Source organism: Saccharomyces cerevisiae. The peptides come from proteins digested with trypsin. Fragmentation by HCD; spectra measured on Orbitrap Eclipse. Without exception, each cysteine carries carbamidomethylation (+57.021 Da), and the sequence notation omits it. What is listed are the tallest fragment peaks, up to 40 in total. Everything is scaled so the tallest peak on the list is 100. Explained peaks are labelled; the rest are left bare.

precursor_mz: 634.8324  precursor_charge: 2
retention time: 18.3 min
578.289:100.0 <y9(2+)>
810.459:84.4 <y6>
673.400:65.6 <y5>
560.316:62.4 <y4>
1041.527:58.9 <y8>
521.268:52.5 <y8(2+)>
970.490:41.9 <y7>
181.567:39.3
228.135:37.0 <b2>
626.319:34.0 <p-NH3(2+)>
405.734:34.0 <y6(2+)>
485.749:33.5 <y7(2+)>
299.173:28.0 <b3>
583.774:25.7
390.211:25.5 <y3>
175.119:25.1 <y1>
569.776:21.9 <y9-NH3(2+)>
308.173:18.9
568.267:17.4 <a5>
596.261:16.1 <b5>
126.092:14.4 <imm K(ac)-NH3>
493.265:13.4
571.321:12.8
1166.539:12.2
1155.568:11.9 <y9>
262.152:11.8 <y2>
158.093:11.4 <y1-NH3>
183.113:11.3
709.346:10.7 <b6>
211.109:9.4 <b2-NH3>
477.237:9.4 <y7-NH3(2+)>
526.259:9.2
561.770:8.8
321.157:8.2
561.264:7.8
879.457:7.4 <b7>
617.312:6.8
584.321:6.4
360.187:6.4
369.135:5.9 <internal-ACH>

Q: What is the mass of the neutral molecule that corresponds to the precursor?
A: It comes to 1267.650 Da, via (m/z − 1.00728) × 2.

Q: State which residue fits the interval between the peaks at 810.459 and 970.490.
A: Peak-to-peak difference 160.031; matches cysteine (C) with carbamidomethylation, residue mass 160.031.

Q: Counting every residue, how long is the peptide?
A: 10 residues.

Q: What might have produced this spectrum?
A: INACHLK[+42.0106]QSR
Confidence in the match: very strong, 99%